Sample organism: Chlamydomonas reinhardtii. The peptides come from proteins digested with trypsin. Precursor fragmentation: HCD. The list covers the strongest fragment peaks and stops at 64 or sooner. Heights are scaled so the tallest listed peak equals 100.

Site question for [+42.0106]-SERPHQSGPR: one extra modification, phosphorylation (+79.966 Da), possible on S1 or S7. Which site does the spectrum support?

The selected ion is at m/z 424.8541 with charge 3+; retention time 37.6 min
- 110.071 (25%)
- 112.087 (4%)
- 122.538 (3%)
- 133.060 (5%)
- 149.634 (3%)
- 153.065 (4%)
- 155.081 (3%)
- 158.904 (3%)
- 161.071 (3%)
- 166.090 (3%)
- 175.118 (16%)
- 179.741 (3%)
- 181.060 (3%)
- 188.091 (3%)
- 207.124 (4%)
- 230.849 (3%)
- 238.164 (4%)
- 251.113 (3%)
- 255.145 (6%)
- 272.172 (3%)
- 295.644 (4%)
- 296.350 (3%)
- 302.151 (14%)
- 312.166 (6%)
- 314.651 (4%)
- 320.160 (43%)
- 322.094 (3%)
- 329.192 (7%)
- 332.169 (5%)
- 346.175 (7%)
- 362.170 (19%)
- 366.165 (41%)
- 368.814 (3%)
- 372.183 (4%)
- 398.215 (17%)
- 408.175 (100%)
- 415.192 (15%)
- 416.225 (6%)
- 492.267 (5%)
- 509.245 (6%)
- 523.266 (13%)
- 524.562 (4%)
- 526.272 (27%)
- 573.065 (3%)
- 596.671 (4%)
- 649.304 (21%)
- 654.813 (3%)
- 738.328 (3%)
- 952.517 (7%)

S7 carries the modification: [+42.0106]-SERPHQS[+79.9663]GPR. The fragment evidence, b3 at 415.192 and b5 at 649.304, agrees with S7 but not with S1.

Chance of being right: 99%
Marked peaks:
y1 175.12
y2 272.17
y3 329.19
b3 415.19
b5 649.30
y2-17 255.15
y3-17 312.17
y4-98 398.22
y5-98 526.27
y6-98(2+) 332.17
y9-98(2+) 523.27
imm H 110.07
imm R-17 112.09